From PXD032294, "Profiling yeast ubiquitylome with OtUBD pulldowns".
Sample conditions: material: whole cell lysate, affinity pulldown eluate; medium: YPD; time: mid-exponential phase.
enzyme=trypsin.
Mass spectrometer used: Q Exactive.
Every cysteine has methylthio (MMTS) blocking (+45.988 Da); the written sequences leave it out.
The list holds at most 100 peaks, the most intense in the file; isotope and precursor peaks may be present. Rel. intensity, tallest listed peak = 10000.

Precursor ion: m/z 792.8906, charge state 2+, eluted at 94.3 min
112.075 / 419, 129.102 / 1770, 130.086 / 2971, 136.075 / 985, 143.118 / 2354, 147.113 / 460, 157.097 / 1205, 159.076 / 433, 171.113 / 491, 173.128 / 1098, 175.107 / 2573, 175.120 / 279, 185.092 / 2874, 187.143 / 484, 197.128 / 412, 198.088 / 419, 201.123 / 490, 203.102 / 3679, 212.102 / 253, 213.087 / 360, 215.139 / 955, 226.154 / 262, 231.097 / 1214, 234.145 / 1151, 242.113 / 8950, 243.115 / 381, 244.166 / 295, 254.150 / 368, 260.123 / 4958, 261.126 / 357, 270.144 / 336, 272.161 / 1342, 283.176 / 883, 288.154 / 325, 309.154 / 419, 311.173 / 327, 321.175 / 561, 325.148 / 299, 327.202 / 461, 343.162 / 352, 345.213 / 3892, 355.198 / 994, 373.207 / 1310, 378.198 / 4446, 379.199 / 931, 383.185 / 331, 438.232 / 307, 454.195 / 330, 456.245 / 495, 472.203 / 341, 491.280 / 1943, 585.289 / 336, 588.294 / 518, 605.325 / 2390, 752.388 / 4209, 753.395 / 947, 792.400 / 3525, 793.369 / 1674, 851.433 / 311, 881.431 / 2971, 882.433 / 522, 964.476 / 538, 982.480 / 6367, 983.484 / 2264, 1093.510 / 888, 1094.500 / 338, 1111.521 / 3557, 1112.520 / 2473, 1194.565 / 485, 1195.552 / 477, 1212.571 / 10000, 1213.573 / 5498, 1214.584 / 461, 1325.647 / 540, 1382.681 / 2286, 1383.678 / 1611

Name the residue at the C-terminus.
Lysine, written K.

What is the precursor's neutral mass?
First m/z − 1.00728, then × 2: 1583.767 Da.

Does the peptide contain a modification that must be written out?
No, none.

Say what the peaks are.
129.102: y1-H2O | 130.086: y1-NH3 | 143.118: int(GI-CO) | 147.113: y1 | 159.076: int(TG) | 171.113: int(GI) | 175.107: a2 | 185.092: b2-H2O | 187.143: int(IT-CO) | 197.128: int(IT-H2O) | 203.102: b2 | 213.087: int(TE-H2O) | 215.139: int(IT) | 231.097: int(TE) | 234.145: y2 | 242.113: b3-H2O | 243.115: b3-H2O isotope | 254.150: int(TGI-H2O) | 260.123: b3 | 261.126: b3 isotope | 272.161: int(TGI) | 321.175: y3 | 345.213: a4 | 355.198: b4-H2O | 373.207: b4 | 378.198: y4 | 379.199: y4 isotope | 456.245: b5-H2O | 491.280: y5 | 585.289: b6-H2O | 588.294: y6-NH3 | 605.325: y6 | 752.388: y7 | 753.395: y7 isotope | 881.431: y8 | 882.433: y8 isotope | 964.476: y9-H2O | 982.480: y9 | 983.484: y9 isotope | 1093.510: y10-H2O | 1111.521: y10 | 1112.520: y10 isotope | 1194.565: y11-H2O | 1195.552: y11-NH3 | 1212.571: y11 | 1213.573: y11 isotope | 1214.584: y11 2nd isotope | 1325.647: y12 | 1382.681: y13 | 1383.678: y13 isotope

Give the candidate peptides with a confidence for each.
* TTGITETEFNIGSSK - 0.99

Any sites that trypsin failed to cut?
No missed sites.